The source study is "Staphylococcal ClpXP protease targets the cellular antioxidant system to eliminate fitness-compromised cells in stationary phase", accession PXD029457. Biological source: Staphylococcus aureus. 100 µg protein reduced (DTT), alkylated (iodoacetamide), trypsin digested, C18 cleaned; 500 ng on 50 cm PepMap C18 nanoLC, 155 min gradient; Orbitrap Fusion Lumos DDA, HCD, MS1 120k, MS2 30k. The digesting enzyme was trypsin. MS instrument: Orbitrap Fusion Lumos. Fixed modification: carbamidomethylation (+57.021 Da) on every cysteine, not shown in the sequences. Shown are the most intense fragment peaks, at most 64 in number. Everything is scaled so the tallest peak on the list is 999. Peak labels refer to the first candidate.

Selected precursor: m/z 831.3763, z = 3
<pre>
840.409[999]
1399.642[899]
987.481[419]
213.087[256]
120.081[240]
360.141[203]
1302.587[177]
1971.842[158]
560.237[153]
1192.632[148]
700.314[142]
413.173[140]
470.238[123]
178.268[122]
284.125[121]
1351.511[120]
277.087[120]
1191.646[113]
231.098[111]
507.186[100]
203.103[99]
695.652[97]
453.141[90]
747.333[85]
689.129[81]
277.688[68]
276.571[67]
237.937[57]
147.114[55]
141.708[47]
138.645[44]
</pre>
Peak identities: 147.114 y1; 470.238 y4; 840.409 y7; 987.481 y8; 1302.587 y11; 1399.642 y12; 700.314 y12++; 231.098 b2; 360.141 b3; 507.186 b4; 213.087 b2-H2O; 203.103 a2; 277.087 int EM[Oxidation]; 284.125 int APD; 560.237 int PDAEF; 120.081 imm(F)
Match: TEEM[Oxidation]PTLGFAPDAEFPCIHGEK
Confidence: highly likely
Modifications: oxidation on M4; Chemical formula: C109H162N26O37S2; Precursor error: +1.4 ppm; Share of listed intensity explained: 75%; Protein match: Putative dipeptidase SAV1751 (SAV1751, Q7A2R1); Precursor neutral mass: 2491.107 Da